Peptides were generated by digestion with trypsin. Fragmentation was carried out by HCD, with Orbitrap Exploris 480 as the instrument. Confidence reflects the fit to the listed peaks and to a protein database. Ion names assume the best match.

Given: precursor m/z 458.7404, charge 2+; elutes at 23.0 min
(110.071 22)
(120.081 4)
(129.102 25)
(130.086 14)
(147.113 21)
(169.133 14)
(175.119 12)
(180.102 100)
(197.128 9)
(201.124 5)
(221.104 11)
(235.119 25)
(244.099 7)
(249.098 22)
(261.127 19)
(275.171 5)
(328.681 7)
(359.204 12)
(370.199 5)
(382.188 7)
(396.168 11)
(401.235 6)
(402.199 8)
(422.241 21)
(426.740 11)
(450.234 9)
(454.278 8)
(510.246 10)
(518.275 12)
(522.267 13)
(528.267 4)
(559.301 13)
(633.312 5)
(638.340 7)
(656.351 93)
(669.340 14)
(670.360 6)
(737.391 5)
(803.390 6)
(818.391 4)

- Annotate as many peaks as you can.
  immonium H (110.071); immonium F (120.081); y1-H2O (129.102); y1-NH3 (130.086); y1 (147.113); b2-CH4SO (197.128); b2 (261.127); y2 (275.171); y5++ (328.681); y6-CH4SO++ (370.199); internal PHF (382.188); y6++ (402.199); y3 (422.241); prec-CH4SO++ (426.740); prec-NH3++ (450.234); internal PHFQ (510.246); y4 (559.301); y5 (656.351); y6 (803.390)

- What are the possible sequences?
  1. IM[Oxidation]PHFQK | high

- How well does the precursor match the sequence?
  The error is +2.8 ppm relative to the theoretical m/z of 458.7391.

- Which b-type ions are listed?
  b2.

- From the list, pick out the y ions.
  y1, y2, y3, y4, y5 and y6.

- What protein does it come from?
  Protein disulfide-isomerase A5 (Pdia5, Q5I0H9), residues 186 to 192.